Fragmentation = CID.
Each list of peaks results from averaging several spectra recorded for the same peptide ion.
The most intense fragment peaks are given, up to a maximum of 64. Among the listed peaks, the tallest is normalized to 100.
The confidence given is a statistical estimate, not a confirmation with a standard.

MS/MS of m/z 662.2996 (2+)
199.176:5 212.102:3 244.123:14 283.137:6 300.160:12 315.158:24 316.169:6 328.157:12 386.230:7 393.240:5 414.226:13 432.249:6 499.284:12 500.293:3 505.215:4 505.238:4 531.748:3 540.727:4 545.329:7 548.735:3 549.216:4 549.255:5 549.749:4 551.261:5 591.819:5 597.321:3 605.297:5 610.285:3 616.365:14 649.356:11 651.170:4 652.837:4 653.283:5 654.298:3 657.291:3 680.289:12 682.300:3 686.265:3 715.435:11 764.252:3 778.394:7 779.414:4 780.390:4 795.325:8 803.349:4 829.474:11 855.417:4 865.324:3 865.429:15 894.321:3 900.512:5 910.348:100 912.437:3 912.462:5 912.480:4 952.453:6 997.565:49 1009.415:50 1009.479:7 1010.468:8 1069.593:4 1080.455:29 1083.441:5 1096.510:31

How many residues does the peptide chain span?
Number of residues: 12.

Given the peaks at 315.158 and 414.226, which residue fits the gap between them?
The gap is 99.068, which matches valine (V), residue mass 99.068.

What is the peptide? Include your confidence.
SGVAVN[Deamidated]DEC[Carbamidomethyl]MLK
Conf.: 0.99
Lower-ranked matches: none

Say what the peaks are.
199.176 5 unknown
212.102 3 unknown
244.123 14 b3
283.137 6 unknown
300.160 12 unknown
315.158 24 b4
316.169 6 unknown
328.157 12 unknown
386.230 7 a5
393.240 5 unknown
414.226 13 b5
432.249 6 unknown
499.284 12 unknown
500.293 3 unknown
505.215 4 y8^2+
505.238 4 unknown
531.748 3 unknown
540.727 4 y9^2+
545.329 7 unknown
548.735 3 unknown
549.216 4 unknown
549.255 5 unknown
549.749 4 unknown
551.261 5 y4
591.819 5 unknown
597.321 3 unknown
605.297 5 unknown
610.285 3 unknown
616.365 14 unknown
649.356 11 unknown
651.170 4 unknown
652.837 4 unknown
653.283 5 p-18^2+
654.298 3 unknown
657.291 3 unknown
680.289 12 y5
682.300 3 unknown
686.265 3 unknown
715.435 11 unknown
764.252 3 unknown
778.394 7 unknown
779.414 4 unknown
780.390 4 unknown
795.325 8 y6
803.349 4 unknown
829.474 11 unknown
855.417 4 unknown
865.324 3 unknown
865.429 15 unknown
894.321 3 unknown
900.512 5 unknown
910.348 100 y7
912.437 3 unknown
912.462 5 unknown
912.480 4 unknown
952.453 6 unknown
997.565 49 unknown
1009.415 50 y8
1009.479 7 unknown
1010.468 8 unknown
1069.593 4 unknown
1080.455 29 y9
1083.441 5 unknown
1096.510 31 unknown

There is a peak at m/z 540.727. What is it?
Identity of m/z 540.727: y9^2+ - the last 9 residues (AVNDECMLK), charge 2+.

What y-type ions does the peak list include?
y4, y5, y6, y7, y8 and y9.

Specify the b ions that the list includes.
b3, b4 and b5.